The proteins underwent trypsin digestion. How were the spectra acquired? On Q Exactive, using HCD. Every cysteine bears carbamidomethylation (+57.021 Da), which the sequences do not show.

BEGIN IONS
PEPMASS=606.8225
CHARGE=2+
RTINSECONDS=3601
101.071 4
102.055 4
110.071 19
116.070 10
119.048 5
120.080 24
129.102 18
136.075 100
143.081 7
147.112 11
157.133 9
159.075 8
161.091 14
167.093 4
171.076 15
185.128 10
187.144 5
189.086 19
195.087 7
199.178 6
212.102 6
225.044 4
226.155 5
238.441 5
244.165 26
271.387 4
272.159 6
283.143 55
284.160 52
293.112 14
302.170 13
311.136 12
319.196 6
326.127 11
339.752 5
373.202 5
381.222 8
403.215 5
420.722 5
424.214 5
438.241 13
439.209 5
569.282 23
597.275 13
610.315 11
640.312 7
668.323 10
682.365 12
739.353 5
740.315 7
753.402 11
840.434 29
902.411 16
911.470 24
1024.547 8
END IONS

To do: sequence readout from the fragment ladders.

In neutral form, the 2+ precursor at m/z 606.8225 has a mass of 1211.630 Da.

y series, C-terminal end first, starting from the mass of water plus a proton (19.018):
y1 147.112: +128.094 = K
y2 244.165: +97.053 = P
y3 381.222: +137.057 = H
y4 438.241: +57.019 = G
y5 569.282: +131.041 = M
y6 682.365: +113.083 = L/I
y7 753.402: +71.037 = A
y8 840.434: +87.032 = S
y9 911.470: +71.036 = A
y10 1024.547: +113.077 = L/I
Intact peptide (MH+) less the final y ion: 188.09 = a gap that may be S + T (this step gives no order)

b series, read from the N-terminus, beginning at a proton (1.007):
b2 189.086: +188.079 = a gap that may be G + M, or S + T (this step gives no order)
b3 302.170: +113.084 = L/I
b4 373.202: +71.032 = A

Reading, N- to C-terminus: [188.079 Da]LASALMGHPK (unresolved stretches are given as masses). Mass does not tell L from I, so L stands for either.

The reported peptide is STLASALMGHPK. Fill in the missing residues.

ST accounts for the 188.079 gap (calc. 188.080).
Total: 1211.633 Da calculated, 1211.630 Da from the precursor.

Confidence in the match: 99%
Ions assigned: 147.112 y1 +K, 244.165 y2 +P, 381.222 y3 +H, 438.241 y4 +G, 569.282 y5 +M, 682.365 y6 +L, 753.402 y7 +A, 840.434 y8 +S, 420.722 y8++, 911.470 y9 +A, 1024.547 y10 +L, 189.086 b2 +ST, 302.170 b3 +L, 373.202 b4 +A, 129.102 y1-H2O, 226.155 y2-H2O, 171.076 b2-H2O, 284.160 b3-H2O, 161.091 a2, 157.133 internal LA-CO, 159.075 internal AS, 167.093 internal GH-CO, 185.128 internal LA, 195.087 internal GH, 272.159 internal LAS, 326.127 internal MGH, 439.209 internal LMGH, 110.071 H immonium